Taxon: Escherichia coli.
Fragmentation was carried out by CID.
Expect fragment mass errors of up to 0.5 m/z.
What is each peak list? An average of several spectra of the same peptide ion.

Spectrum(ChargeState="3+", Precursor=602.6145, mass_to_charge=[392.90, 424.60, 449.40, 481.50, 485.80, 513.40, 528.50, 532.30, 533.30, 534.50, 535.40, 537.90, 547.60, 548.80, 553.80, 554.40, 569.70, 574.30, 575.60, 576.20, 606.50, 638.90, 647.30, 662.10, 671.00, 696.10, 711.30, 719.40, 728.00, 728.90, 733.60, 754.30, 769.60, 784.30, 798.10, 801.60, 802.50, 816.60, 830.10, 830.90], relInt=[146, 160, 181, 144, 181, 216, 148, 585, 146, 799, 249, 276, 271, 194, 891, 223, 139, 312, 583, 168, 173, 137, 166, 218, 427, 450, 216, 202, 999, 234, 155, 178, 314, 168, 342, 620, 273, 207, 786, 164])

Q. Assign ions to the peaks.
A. [(449.40, "y3"), (711.30, "y5"), (481.50, "y7++"), (537.90, "y8++"), (606.50, "y9++"), (671.00, "y10++"), (728.00, "y11++"), (485.80, "y11+++"), (801.60, "y12++"), (830.10, "y13++"), (553.80, "y13+++"), (816.60, "b13++")]

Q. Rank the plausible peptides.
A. FGFNEHLLHDM(ox)HHR
Assignment confidence: very strong
Runners-up: none in contention

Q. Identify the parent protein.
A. Starvation-sensing protein RspA (rspA, P38104), residues 203 to 216.

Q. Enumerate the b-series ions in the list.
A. b13.

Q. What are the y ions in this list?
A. y3, y5, y7, y8, y9, y10, y11, y12 and y13.